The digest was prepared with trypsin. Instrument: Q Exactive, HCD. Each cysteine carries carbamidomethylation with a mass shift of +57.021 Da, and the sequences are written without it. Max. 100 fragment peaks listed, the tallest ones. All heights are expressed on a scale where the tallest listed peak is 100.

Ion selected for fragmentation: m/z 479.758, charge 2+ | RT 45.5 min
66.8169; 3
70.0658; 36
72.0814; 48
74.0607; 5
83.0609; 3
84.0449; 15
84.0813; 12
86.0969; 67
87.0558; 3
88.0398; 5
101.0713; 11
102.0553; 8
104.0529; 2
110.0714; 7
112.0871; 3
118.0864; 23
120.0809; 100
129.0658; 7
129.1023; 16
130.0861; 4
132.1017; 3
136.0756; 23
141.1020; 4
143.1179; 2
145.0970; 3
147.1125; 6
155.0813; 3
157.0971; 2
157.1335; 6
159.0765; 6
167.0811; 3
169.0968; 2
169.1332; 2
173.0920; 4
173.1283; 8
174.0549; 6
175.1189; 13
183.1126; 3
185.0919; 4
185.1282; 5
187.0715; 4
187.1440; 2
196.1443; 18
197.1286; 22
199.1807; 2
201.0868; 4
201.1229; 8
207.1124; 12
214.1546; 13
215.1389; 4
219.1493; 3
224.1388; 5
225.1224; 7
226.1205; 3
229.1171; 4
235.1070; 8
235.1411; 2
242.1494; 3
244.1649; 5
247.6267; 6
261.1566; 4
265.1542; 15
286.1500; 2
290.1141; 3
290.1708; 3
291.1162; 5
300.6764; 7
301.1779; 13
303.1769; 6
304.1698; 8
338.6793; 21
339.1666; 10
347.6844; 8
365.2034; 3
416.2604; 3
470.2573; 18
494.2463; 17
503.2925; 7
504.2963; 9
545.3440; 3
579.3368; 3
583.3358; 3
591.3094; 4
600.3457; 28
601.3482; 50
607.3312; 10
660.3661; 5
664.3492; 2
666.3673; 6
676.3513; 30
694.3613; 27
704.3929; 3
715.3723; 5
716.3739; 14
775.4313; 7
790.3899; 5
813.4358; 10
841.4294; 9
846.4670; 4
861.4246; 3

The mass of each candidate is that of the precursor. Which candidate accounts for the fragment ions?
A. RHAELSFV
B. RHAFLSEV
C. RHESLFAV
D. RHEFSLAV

RHAELSFV, choice A.

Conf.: 90%
Annotation:
- y1, 118.0864
- y2, 265.1542
- b3, 365.2034
- b4, 494.2463
- b4²⁺, 247.6267
- b5, 607.3312
- b5²⁺, 304.1698
- b6, 694.3613
- b6²⁺, 347.6844
- b7, 841.4294
- b6-H2O, 676.3513
- b6-H2O²⁺, 338.6793
- a5, 579.3368
- a6, 666.3673
- a7, 813.4358
- int(AE-CO), 173.0920
- int(LS-CO), 173.1283
- int(LS-H2O), 183.1126
- int(AE), 201.0868
- int(LS), 201.1229
- int(SF-CO), 207.1124
- int(SF), 235.1070
- immonium V, 72.0814
- immonium E-H2O, 84.0449
- immonium L/I, 86.0969
- immonium E, 102.0553
- immonium H, 110.0714
- immonium R-NH3, 112.0871
- immonium F, 120.0809